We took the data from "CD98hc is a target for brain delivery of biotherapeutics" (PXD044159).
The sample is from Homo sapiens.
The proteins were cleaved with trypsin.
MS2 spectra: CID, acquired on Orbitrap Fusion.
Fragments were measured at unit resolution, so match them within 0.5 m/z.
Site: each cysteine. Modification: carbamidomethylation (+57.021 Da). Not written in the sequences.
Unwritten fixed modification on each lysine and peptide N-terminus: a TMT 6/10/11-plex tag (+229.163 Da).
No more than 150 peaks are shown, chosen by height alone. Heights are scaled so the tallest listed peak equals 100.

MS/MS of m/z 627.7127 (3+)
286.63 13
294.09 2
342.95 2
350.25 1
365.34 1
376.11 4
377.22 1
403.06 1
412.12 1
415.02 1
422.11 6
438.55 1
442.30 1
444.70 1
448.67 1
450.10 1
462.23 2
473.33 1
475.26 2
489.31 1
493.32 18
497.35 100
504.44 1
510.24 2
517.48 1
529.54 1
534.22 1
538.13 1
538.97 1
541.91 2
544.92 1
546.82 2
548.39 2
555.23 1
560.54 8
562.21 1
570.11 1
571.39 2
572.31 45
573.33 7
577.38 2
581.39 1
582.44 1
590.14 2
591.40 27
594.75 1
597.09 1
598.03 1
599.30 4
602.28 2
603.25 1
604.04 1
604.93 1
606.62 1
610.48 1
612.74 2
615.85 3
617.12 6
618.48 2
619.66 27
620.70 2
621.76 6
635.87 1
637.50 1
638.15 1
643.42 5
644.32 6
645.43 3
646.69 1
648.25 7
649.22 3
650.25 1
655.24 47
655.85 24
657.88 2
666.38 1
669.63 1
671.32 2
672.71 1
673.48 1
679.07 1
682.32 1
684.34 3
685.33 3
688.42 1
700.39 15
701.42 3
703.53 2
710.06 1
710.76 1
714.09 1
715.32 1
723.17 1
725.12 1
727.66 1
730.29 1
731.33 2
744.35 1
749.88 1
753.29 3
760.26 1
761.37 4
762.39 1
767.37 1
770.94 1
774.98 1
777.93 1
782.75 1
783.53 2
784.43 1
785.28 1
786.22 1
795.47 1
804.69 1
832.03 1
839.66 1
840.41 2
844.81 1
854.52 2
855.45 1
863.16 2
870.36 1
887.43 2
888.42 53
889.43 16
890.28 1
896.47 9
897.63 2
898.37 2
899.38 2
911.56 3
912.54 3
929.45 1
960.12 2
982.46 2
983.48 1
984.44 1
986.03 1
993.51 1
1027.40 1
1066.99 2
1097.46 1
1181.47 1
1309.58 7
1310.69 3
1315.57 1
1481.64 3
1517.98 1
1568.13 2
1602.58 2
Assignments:
376.11  y1
475.26  y2
572.31  y3
286.63  y3^2
643.42  y4
700.39  y5
896.47  y7
497.35  y8^2
644.32  b4
888.42  b6
493.32  b7^2
591.40  b9^2
1309.58  b11
655.85  b11^2
619.66  b10^2 or y10^2
621.76  prec-H2O^3
377.22  y1 13C
645.43  b4 13C
701.42  y5 13C
889.43  b6 13C
897.63  y7 13C
1310.69  b11 13C
Match: ELTAPFPPVGAPVK - confident
Elemental formula: C84[13C]8H147N17[15N]2O22 | Calculated monoisotopic mass: 1880.1177 Da | Error: -0.8 ppm | Matched intensity: 61% | Organism: Homo sapiens | Cleavage: one end was not made by the enzyme | Order not fixed by the main ion series: E1-A4, P5-F6, P8-V9